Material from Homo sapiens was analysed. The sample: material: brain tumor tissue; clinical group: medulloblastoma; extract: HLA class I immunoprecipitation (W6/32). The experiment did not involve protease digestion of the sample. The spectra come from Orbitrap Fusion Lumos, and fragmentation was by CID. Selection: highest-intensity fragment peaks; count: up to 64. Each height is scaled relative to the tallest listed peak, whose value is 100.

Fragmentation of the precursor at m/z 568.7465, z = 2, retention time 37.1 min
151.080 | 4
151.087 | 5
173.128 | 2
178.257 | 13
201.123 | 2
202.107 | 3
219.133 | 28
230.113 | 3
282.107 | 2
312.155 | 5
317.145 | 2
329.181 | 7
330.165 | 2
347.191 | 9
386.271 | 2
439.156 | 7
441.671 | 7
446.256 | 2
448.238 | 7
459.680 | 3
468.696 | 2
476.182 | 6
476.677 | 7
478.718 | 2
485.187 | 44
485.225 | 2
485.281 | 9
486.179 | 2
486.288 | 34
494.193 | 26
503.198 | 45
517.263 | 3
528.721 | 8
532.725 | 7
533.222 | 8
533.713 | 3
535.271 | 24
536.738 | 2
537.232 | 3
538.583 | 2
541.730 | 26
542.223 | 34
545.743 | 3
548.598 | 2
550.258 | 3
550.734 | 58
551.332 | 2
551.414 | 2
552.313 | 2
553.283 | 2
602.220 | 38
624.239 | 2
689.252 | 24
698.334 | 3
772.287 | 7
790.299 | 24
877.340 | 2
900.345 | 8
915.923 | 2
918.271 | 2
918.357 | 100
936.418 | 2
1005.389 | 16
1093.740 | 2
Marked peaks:
| m/z | ion |
|---|---|
| 219.133 | y2 +SL |
| 347.191 | y3 +Q |
| 448.238 | y4 +T |
| 535.271 | y5 +S |
| 698.334 | y6 +Y |
| 439.156 | b4 |
| 602.220 | b5 +Y |
| 689.252 | b6 +S |
| 790.299 | b7 +T |
| 918.357 | b8 +Q |
| 459.680 | b8(2+) |
| 1005.389 | b9 +S |
| 503.198 | b9(2+) |
| 201.123 | y2-H2O |
| 329.181 | y3-H2O |
| 330.165 | y3-NH3 |
| 517.263 | y5-H2O |
| 772.287 | b7-H2O |
| 900.345 | b8-H2O |
| 494.193 | b9-H2O(2+) |
| 230.113 | int TQ |
| 317.145 | int STQ |
Sequences that fit:
  GHDEYSTQSL: 99%
Modified residues: none
Chemical formula: C47H69N13O20
Theoretical neutral mass: 1135.4782 Da
Explained intensity: 54%
Backbone bonds with an ion: 6 of 9
Protein match: Spectrin beta chain, non-erythrocytic 1 (SPTBN1, Q01082)
Residues: 773-782
Species: Homo sapiens
Stretches of unproven order: G1-E4